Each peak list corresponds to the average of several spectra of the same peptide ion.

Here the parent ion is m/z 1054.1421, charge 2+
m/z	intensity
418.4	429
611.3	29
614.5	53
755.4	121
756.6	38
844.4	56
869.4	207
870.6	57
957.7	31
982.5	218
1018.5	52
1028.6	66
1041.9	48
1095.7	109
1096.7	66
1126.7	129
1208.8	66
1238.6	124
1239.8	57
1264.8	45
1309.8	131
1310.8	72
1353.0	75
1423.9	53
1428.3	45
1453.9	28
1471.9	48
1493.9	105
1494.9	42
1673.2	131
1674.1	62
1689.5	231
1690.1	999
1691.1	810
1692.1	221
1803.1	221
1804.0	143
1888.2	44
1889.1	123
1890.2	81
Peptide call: [iTRAQ8plex]-IPVALTLLLNSC[Carbamidomethyl]GK[iTRAQ8plex] (prob. 0.99)
PTMs: an iTRAQ 8-plex tag on the N-terminus, carbamidomethylation on C12 and an iTRAQ 8-plex tag on K14; Chemical formula: C81[13C]14H167N23[15N]2O25S; Monoisotopic mass: 2106.2696 Da; Source protein: Putative lipid-binding protein At4g00165 (At4g00165, Q8RW93); Residues: 107-120; Protein's organism: Arabidopsis thaliana; Order taken from the database: P2-V3, A4-L5, S11-K14
Fragment matches: 418.4 b1; 614.5 b3; 755.4 y4; 756.6 y4 isotope; 869.4 y5; 870.6 y5 isotope; 982.5 y6; 1095.7 y7; 1096.7 y7 isotope; 1208.8 y8; 1309.8 y9; 1310.8 y9 isotope; 1353.0 b10; 1493.9 y11; 1494.9 y11 isotope; 1690.1 y13; 1691.1 y13 isotope

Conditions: The sample was taken from Arabidopsis thaliana. Fragmented using CID. Fragment m/z values are accurate only to about 0.5.